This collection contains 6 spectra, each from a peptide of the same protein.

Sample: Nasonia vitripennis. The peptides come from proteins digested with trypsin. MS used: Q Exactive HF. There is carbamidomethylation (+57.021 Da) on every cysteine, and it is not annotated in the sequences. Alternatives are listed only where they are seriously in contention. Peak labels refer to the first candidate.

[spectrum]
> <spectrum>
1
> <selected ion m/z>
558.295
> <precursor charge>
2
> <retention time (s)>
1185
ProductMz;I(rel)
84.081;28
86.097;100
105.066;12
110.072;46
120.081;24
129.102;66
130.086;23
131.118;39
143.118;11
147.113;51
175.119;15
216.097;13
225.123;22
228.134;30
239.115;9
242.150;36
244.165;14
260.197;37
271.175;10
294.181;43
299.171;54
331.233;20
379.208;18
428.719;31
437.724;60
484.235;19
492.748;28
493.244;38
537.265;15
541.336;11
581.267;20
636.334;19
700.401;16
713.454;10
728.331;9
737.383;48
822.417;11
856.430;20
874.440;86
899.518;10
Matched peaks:
y1: 147.113
y2: 294.181
y4: 537.265
y5: 636.334
y6: 737.383
y7: 874.440
y7++: 437.724
b2: 242.150
b3: 379.208
b7: 822.417
y1-H2O: 129.102
y1-NH3: 130.086
y7-H2O: 856.430
y7-H2O++: 428.719
y8-H2O++: 492.748
y8-NH3++: 493.244
b2-NH3: 225.123
internal HT: 239.115
imm. K-NH3: 84.081
imm. L/I: 86.097
imm. H: 110.072
imm. F: 120.081
Likeliest peptide: IQHTVNEFK
Conf.: 99%

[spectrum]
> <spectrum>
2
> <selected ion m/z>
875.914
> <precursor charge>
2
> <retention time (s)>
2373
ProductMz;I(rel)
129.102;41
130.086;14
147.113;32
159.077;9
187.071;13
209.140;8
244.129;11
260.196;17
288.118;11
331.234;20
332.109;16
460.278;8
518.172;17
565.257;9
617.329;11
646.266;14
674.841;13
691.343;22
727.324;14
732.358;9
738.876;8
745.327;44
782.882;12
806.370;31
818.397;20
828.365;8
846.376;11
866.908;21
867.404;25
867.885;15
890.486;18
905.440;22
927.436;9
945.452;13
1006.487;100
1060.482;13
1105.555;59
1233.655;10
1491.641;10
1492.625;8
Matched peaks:
y1: 147.113
y2: 260.196
y3: 331.234
y4: 460.278
y6: 691.343
y7: 806.370
y8: 905.440
y9: 1006.487
y10: 1105.555
y11: 1233.655
y11++: 617.329
y12++: 674.841
y13++: 732.358
y14++: 782.882
y15++: 818.397
b2: 187.071
b3: 288.118
b5: 518.172
b6: 646.266
b8: 846.376
b9: 945.452
b10: 1060.482
y1-H2O: 129.102
y1-NH3: 130.086
b7-H2O: 727.324
b8-H2O: 828.365
b9-H2O: 927.436
a2: 159.077
prec-H2O++: 866.908
prec-NH3++: 867.404
internal DK: 244.129
internal TDD: 332.109
Likeliest peptide: DATDDKVTVDCAEAIK
Conf.: 99%

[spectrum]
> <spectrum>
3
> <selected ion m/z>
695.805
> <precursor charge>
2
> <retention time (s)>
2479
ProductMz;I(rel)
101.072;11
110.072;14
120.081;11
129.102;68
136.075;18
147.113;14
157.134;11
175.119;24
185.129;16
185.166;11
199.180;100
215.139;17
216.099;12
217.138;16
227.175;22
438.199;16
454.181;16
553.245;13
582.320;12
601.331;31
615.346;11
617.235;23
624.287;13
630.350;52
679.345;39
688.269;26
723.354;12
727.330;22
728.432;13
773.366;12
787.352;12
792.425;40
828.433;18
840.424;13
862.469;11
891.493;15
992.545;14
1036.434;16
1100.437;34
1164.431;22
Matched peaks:
y1: 147.113
y3: 454.181
y4: 617.235
y5: 688.269
y6: 787.352
y9: 1164.431
b2: 227.175
y1-H2O: 129.102
y4-CH4SO: 553.245
y9-CH4SO: 1100.437
a2: 199.180
imm. Y: 136.075
Likeliest peptide: LIDDM(+15.99)VAYCM(+15.99)K
Conf.: 99%
Likely co-fragmented peptide: LASQTVLGAGTM(+15.99)VK, charge 2, m/z 696.38; its peaks: b2 185.129, y7 679.345, y8 792.425, y9 891.493, y10 992.545

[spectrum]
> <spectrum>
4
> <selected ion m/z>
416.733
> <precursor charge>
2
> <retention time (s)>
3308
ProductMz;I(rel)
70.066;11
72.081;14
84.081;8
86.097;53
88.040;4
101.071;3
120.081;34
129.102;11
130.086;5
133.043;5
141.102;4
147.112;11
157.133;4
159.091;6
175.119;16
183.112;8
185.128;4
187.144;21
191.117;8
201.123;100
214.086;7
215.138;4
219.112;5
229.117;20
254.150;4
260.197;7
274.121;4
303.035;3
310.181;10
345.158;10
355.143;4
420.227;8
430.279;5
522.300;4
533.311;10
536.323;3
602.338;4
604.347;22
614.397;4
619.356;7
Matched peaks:
y1: 147.112
y2: 260.197
y3: 420.227
y4: 533.311
y5: 604.347
b2: 229.117
y1-H2O: 129.102
y1-NH3: 130.086
a1: 88.040
a2: 201.123
internal LA-CO: 157.133
internal LA: 185.128
internal LC: 274.121
internal ALC: 345.158
imm. K-NH3: 84.081
imm. L/I: 86.097
imm. C(cam): 133.043
Likeliest peptide: DLALCIK
Conf.: 99%

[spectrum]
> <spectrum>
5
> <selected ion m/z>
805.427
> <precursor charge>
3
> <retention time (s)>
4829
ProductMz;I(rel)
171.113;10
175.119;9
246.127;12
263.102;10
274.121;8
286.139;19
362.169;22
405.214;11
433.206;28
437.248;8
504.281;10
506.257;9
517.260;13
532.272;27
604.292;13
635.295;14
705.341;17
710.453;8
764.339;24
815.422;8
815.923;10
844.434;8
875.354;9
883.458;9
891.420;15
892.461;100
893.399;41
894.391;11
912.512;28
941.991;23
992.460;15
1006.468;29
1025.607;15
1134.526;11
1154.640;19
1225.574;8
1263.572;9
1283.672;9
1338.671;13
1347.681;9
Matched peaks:
y5: 517.260
y6: 604.292
y7: 705.341
y8: 891.420
y9: 992.460
y12: 1347.681
y15++: 815.422
y17++: 892.461
y18++: 941.991
b2: 171.113
b3: 286.139
b4: 433.206
b5: 532.272
y17-H2O++: 883.458
a4: 405.214
a5: 504.281
internal DF: 263.102
internal VDF: 362.169
internal PGPGK: 437.248
y15++ iso1: 815.923
Likeliest peptide: AVDFVVPGPGKLELTWTSPSGEK
Conf.: 99%
Likely co-fragmented peptide: KLQLNISDLEEQLEEEETTR, charge 3, m/z 806.40; its peaks: y1 175.119, y4 506.257, y5 635.295, b6 710.453, y6 764.339, b8 912.512, y8 1006.468, y9 1134.526, b10 1154.640, y10 1263.572, b11 1283.672

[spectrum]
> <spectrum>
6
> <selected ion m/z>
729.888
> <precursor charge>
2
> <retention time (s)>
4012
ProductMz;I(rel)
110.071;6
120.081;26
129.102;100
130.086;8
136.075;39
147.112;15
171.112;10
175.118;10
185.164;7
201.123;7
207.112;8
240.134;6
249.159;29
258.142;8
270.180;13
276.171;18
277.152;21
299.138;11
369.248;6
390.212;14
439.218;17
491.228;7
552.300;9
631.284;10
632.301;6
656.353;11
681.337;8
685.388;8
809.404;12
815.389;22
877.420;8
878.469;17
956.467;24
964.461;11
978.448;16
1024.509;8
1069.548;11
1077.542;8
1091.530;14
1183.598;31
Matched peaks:
y1: 147.112
y3: 439.218
y4: 552.300
y5: 681.337
y6: 809.404
y7: 956.467
y8: 1069.548
y10++: 656.353
b2: 276.171
b3: 390.212
b9: 1183.598
y1-H2O: 129.102
y1-NH3: 130.086
y2-H2O: 258.142
internal IY-CO: 249.159
internal IY: 277.152
imm. F: 120.081
imm. Y: 136.075
Likeliest peptide: FKNIFQEIYEK
Conf.: 99%

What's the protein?
Isocitrate dehydrogenase [NADP] (A0A7M7GAJ9).

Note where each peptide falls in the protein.
DATDDKVTVDCAEAIK (120-135), AVDFVVPGPGKLELTWTSPSGEK (211-233), IQHTVNEFK (234-242), FKNIFQEIYEK (291-301), LIDDMVAYCMK (318-328), DLALCIK (443-449).

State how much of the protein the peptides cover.
Together they cover 77 out of 479 residues (16%).